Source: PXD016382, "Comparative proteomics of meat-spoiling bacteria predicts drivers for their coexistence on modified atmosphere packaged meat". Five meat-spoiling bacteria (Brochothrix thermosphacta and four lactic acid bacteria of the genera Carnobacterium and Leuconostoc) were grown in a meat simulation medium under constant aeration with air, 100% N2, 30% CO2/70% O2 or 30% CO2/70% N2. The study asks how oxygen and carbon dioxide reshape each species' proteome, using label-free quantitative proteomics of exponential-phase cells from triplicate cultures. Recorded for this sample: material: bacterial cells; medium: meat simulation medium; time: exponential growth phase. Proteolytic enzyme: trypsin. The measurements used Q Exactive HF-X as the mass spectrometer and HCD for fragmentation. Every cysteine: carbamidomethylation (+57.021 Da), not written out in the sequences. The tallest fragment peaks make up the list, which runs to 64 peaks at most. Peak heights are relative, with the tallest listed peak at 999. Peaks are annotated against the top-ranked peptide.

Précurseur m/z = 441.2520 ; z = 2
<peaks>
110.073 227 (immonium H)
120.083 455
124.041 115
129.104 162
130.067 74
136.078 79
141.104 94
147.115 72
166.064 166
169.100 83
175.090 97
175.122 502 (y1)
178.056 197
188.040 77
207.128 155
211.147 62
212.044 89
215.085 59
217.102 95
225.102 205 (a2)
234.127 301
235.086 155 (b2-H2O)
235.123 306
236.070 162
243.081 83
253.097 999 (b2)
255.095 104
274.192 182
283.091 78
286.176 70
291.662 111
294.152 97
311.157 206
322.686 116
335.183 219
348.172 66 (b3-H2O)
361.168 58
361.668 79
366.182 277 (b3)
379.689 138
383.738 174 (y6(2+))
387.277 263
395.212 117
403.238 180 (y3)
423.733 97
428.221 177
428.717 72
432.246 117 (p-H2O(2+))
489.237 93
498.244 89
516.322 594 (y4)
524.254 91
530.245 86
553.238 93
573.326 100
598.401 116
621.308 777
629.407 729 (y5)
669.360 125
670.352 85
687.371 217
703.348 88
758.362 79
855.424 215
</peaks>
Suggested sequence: DHLIVER
Chance of being right: 99%
PTMs: none
Calculated mass: 880.4767 Da
Error: +14.5 ppm
Explained intensity: 36%
Bonds covered: 5 of 6
Source protein: Aminopeptidase P family protein (ykvY, A0A1D2LE84)
Protein positions: 106-112
Taxon: Brochothrix thermosphacta
Precursor neutral mass: 880.489 Da